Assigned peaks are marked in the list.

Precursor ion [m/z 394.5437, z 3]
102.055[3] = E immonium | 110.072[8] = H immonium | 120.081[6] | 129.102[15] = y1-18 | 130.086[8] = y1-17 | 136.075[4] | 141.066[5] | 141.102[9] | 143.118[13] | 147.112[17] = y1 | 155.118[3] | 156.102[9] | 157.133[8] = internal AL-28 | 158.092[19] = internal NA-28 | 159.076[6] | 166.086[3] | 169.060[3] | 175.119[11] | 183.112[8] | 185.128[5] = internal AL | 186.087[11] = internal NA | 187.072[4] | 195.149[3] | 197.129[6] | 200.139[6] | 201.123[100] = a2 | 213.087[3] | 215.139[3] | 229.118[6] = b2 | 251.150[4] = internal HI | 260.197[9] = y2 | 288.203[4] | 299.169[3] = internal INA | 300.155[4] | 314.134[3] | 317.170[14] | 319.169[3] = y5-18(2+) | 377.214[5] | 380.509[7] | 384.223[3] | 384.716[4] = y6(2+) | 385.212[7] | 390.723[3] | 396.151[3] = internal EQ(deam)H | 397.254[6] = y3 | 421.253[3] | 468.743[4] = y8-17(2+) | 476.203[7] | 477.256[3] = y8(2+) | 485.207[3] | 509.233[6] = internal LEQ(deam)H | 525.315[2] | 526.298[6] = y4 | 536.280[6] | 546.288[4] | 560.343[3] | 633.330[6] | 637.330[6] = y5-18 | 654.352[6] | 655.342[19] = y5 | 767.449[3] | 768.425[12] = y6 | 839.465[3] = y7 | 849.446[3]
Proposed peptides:
- DINALEQ(deam)HIK	98%
Molecular formula: C51H84N14O18
Monoisotopic mass: 1180.6088 Da
Explained intensity: 59%
Observed mass: 1180.609 Da

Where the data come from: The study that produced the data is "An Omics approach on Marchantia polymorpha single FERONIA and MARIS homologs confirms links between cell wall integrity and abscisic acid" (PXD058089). The sample was sourced from Marchantia polymorpha. Experimental condition: run type: fraction series; material: thallus with rhizoids; pooled conditions: Tak-1, Tak-2, Mpfer-1, Mpmri-1; extract: strong cation exchange fractionation; fraction: SCX fraction 7. The proteins had been digested by trypsin. Measured on Q Exactive Plus (HCD).